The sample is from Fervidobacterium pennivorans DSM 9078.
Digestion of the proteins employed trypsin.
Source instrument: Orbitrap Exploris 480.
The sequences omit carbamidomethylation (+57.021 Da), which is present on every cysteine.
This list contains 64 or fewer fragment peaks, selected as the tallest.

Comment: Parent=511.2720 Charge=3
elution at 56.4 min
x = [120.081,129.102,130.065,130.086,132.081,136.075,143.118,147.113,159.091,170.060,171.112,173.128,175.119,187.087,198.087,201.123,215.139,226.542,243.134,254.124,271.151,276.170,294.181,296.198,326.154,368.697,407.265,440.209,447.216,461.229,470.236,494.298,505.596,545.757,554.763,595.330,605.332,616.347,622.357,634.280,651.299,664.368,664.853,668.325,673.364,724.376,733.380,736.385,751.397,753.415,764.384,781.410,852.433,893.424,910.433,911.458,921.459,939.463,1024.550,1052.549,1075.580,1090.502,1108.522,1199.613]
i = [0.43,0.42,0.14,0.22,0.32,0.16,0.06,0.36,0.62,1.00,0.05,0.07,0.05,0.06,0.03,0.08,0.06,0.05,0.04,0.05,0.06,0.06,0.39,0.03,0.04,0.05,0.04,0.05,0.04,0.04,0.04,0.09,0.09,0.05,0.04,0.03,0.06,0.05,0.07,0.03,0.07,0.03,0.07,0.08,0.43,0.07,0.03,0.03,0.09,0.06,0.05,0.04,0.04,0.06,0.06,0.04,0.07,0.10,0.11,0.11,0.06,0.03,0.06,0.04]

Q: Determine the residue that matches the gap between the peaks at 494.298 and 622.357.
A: The residue mass of glutamine (Q) is 128.059, which matches the gap of 128.059.

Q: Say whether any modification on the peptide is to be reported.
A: Nope.

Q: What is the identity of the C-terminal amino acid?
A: Lysine, written K.

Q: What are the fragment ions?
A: {"147.113": "y1 +K", "294.181": "y2 +F", "407.265": "y3 +I", "494.298": "y4 +S", "622.357": "y5 +Q", "751.397": "y6 +E", "1075.580": "y10", "616.347": "y11(2+) +R", "673.364": "y12(2+) +N", "668.325": "b6", "781.410": "b7 +L", "129.102": "y1-H2O", "130.086": "y1-NH3", "276.170": "y2-H2O", "605.332": "y5-NH3", "664.853": "y12-NH3(2+)", "651.299": "b6-NH3", "326.154": "b6-NH3(2+)", "764.384": "b7-NH3", "893.424": "b8-NH3", "447.216": "b8-NH3(2+)", "1108.522": "b10-NH3", "554.763": "b10-NH3(2+)", "753.415": "a7", "505.596": "parent-NH3(3+)", "143.118": "GL-CO internal", "171.112": "GL internal", "173.128": "SI-CO internal", "201.123": "SI internal", "215.139": "LE-CO internal", "243.134": "LE internal", "271.151": "NR internal", "120.081": "Imm-F", "159.091": "Imm-W"}

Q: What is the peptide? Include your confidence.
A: WNRPGGLEQSIFK
Match probability: 99%
Competing matches: n/a

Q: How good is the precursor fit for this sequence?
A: Expected m/z 511.2720; deviation -0.1 ppm.

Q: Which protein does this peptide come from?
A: N-acetyl-beta-hexosaminidase (Ferpe_0259, H9UA62), residues 593 to 605.